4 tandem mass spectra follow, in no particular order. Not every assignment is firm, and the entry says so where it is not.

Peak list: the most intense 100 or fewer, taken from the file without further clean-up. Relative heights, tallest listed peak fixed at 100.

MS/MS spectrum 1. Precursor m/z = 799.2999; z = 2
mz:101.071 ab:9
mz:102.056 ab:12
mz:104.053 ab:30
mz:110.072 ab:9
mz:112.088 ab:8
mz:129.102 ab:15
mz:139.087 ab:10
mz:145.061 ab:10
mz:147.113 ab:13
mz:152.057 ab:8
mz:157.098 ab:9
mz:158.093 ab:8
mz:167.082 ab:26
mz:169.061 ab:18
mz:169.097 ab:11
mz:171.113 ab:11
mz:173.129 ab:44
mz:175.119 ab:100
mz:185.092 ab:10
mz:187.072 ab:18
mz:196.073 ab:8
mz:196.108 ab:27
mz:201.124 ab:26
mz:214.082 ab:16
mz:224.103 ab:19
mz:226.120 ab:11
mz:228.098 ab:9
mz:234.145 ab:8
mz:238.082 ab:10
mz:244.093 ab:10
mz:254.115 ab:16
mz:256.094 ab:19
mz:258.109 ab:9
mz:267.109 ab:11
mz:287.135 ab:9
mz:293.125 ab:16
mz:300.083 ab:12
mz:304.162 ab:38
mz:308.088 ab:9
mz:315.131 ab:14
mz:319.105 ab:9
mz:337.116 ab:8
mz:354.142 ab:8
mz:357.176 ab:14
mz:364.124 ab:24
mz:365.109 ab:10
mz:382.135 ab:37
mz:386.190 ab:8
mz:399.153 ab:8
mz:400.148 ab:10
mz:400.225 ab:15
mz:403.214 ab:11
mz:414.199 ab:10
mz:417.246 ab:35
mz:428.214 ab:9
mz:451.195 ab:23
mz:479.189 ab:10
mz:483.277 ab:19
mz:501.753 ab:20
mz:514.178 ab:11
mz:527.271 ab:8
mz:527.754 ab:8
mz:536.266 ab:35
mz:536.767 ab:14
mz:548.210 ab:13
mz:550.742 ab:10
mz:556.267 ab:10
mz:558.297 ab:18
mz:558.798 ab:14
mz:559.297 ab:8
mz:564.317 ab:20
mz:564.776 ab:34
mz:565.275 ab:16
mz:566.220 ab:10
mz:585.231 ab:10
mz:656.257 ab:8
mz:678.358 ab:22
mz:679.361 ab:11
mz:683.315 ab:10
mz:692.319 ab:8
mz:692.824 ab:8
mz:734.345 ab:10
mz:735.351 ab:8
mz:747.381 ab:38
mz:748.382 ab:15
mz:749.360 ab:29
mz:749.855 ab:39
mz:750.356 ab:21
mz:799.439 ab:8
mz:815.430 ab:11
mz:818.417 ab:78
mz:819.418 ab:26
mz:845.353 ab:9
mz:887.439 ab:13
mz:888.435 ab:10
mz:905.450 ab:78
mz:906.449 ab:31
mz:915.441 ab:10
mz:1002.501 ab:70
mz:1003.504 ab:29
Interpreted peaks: y1 at 175.119; y2 at 304.162; y3 at 417.246; y4 at 564.317; y5 at 678.358; y6 at 845.353; y9^2 at 550.742; b2 at 187.072; y1-NH3 at 158.093; y2-NH3 at 287.135; y6-H3PO4 at 747.381; y7-H3PO4 at 818.417; y8-H3PO4 at 905.450; y9-H3PO4 at 1002.501; y9-H3PO4^2 at 501.753; b2-H2O at 169.061; b3-H2O at 256.094; b5-H3PO4 at 400.148; a1 at 102.056; immonium R-NH3 at 112.088; y5 13C at 679.361; y6-H3PO4 13C at 748.382; y7-H3PO4 13C at 819.418; y8-H3PO4 13C at 906.449; y9-H3PO4 13C at 1003.504
Leading candidate: EGSGS[+79.9663]PSAS[+79.9663]NFLER
Confidence in the match: probable, 90%
Other candidates: EGS[+79.9663]GSPSAS[+79.9663]NFLER (unlikely, 5%)
PTMs: phosphorylation on S5 and phosphorylation on S9 | Formula: C59H94N18O30P2 | Observed mass: 1596.585 Da

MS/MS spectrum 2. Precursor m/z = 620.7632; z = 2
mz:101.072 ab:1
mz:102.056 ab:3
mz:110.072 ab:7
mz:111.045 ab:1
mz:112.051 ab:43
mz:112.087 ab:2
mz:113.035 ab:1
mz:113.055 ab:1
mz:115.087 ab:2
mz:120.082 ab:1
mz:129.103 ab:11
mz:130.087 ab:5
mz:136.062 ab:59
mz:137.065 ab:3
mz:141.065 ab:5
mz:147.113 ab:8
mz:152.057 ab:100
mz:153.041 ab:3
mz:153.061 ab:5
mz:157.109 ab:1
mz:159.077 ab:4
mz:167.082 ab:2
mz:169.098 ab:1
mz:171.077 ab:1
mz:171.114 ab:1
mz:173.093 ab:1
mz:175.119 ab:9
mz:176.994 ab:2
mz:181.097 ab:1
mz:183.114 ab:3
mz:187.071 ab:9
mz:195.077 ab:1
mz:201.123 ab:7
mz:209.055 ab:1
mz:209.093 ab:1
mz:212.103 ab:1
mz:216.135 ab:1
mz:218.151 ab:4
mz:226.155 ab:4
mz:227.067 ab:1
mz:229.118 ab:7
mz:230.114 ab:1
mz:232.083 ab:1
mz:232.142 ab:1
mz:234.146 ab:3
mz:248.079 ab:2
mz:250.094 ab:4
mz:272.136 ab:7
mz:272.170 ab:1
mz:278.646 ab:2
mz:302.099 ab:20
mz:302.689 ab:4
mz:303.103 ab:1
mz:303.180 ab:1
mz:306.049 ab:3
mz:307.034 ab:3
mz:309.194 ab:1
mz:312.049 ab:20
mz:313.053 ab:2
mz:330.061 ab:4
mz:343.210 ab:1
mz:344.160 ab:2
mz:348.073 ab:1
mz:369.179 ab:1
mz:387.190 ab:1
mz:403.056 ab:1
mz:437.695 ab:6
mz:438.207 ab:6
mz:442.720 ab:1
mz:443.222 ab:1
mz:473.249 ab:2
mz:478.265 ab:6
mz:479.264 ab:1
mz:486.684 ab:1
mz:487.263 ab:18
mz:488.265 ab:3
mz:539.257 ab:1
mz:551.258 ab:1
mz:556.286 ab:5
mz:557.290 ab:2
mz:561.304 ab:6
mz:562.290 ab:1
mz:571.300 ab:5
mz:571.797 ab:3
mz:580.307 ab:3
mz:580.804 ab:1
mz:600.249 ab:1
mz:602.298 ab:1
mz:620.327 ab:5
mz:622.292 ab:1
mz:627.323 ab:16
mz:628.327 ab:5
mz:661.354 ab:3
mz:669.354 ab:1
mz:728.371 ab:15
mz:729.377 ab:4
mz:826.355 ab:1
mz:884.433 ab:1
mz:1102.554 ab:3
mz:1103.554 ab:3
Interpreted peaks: y1 at 175.119; y2 at 232.142; y3 at 303.180; y5 at 487.263; y8 at 826.355; b2 at 187.071; b3 at 302.099; y1-H2O at 157.109; y6-H3PO4 at 556.286; y6-H3PO4^2 at 278.646; y7-H3PO4 at 627.323; y8-H3PO4 at 728.371; a2 at 159.077; immonium R-NH3 at 112.087; b3 13C at 303.103; y5 13C at 488.265; y6-H3PO4 13C at 557.290; y7-H3PO4 13C at 628.327; y8-H3PO4 13C at 729.377
Leading candidate: ADDLTAS[+79.9663]PSAGR
Confidence in the match: confident, 99%
Other candidates: n/a
PTMs: phosphorylation on S7 | Formula: C46H78N15O23P | Observed mass: 1239.512 Da

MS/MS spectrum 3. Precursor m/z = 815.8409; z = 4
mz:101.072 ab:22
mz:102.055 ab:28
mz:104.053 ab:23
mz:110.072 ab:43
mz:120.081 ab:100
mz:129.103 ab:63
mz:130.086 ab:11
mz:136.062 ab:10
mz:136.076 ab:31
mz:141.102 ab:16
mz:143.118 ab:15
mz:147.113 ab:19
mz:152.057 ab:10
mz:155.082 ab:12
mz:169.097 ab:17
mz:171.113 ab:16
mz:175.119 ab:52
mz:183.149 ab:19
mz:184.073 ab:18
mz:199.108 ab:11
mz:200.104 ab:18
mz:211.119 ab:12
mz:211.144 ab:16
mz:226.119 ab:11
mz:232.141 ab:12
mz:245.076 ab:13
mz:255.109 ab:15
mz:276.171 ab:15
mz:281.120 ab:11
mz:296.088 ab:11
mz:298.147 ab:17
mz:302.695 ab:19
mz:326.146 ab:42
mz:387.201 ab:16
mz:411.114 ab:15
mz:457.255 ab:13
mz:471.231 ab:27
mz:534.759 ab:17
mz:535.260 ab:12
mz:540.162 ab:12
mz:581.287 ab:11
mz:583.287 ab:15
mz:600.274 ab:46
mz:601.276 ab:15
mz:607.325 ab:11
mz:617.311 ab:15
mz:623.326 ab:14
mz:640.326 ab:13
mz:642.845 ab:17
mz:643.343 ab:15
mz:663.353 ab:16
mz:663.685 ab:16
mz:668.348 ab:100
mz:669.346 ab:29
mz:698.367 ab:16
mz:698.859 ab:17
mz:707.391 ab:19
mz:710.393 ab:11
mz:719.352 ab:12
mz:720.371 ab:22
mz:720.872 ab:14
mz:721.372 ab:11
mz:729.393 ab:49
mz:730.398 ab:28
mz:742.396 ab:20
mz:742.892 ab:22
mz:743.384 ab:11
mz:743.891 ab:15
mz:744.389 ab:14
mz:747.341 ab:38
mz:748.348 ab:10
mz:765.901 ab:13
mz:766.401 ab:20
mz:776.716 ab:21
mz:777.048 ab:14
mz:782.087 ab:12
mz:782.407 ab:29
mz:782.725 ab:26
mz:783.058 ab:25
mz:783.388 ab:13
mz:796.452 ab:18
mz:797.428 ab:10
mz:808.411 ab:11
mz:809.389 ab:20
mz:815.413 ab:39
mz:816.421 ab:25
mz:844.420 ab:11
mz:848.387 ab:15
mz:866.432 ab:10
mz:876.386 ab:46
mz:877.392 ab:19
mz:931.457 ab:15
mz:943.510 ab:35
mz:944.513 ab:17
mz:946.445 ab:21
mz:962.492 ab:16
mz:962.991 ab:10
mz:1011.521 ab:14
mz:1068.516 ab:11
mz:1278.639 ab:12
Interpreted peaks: y1 at 175.119; y4 at 457.255; y6 at 668.348; y8 at 943.510; y11^2 at 607.325; y12^2 at 642.845; y14^2 at 742.396; b4 at 471.231; b5 at 600.274; b6 at 747.341; b7 at 876.386; y13-NH3^2 at 698.367; b2-NH3 at 211.119; a6 at 719.352; a7 at 848.387; immonium Q at 101.072; immonium E at 102.055; immonium M at 104.053; immonium F at 120.081; b5 13C at 601.276; y12^2 13C at 643.343; y6 13C at 669.346; y14^2 13C at 742.892; b6 13C at 748.348; b7 13C at 877.392; y8 13C at 944.513
Leading candidate: ARQDEFEES[+79.9663]DDEDMAQANGVFKPNGPQR
Confidence in the match: probable, 90%
Other candidates: n/a
PTMs: phosphorylation on S9 | Formula: C131H199N40O54PS | Observed mass: 3259.334 Da

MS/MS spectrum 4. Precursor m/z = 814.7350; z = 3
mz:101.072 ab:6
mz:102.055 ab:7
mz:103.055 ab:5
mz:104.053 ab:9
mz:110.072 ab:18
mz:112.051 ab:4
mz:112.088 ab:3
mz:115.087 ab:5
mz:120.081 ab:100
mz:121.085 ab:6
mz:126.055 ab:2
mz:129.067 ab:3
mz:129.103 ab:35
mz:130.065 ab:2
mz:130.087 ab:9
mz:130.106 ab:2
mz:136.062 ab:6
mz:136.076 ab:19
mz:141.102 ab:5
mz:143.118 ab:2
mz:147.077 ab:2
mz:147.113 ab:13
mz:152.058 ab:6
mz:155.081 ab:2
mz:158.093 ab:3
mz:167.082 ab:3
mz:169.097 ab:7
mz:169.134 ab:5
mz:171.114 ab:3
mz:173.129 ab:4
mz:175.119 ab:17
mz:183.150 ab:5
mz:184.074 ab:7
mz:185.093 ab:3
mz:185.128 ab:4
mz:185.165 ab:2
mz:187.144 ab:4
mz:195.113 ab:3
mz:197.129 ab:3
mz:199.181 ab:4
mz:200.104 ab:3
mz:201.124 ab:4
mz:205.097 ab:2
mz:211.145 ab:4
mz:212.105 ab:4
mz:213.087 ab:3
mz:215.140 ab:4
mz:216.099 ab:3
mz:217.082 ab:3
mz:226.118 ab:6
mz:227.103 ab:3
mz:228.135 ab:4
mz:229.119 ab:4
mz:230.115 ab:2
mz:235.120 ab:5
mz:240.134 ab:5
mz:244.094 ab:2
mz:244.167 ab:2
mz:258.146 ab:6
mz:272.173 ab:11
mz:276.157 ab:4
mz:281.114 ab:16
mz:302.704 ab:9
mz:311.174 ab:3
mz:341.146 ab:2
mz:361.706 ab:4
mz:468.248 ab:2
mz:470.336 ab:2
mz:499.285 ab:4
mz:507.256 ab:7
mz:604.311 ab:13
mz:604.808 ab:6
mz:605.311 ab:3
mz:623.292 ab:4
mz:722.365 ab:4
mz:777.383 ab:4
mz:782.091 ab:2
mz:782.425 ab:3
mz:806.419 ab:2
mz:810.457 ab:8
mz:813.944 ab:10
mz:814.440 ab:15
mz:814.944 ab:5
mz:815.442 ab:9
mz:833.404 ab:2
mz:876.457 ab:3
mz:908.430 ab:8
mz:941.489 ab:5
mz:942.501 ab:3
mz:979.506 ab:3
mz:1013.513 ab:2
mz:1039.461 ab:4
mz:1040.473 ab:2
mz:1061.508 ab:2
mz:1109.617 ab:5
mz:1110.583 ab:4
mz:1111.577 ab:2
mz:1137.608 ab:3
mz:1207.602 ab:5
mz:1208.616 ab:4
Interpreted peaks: y1 at 147.113; y2 at 276.157; y7 at 777.383; y8 at 876.457; y9 at 1013.513; y9^2 at 507.256; y10 at 1110.583; y11 at 1207.602; y11^2 at 604.311; b5 at 623.292; b6 at 722.365; b8 at 908.430; b9 at 1039.461; b15^2 at 833.404; y1-H2O at 129.103; y1-NH3 at 130.087; y2-H2O at 258.146; b8-H3PO4 at 810.457; b9-H3PO4 at 941.489; b11-H3PO4 at 1137.608; precursor-H3PO4^3 at 782.091; immonium E at 102.055; immonium M at 104.053; immonium H at 110.072; immonium R-NH3 at 112.088; y1-H2O 13C at 130.106; y11^2 13C at 604.808; y11^2 13C2 at 605.311; precursor-H3PO4^3 13C at 782.425; b9 13C at 1040.473; y10 13C at 1111.577; y11 13C at 1208.616
Leading candidate: RSS[+79.9663]LVVADMPVPPHVSSPMVEK
Confidence in the match: possible, 55%
Other candidates: RS[+79.9663]SLVVADMPVPPHVSSPMVEK (possible, 45%)
Observed mass: 2441.183 Da

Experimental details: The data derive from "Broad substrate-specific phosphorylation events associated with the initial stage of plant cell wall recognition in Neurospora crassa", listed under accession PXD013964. The biological source of the sample is Neurospora crassa. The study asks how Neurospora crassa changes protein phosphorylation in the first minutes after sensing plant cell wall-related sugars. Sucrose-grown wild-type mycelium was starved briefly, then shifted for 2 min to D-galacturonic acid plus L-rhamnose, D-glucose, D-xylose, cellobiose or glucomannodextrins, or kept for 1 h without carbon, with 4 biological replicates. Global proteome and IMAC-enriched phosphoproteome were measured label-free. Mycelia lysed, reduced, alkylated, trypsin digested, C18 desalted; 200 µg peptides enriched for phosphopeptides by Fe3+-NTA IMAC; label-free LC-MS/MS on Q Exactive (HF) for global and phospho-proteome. Proteolytic enzyme: trypsin.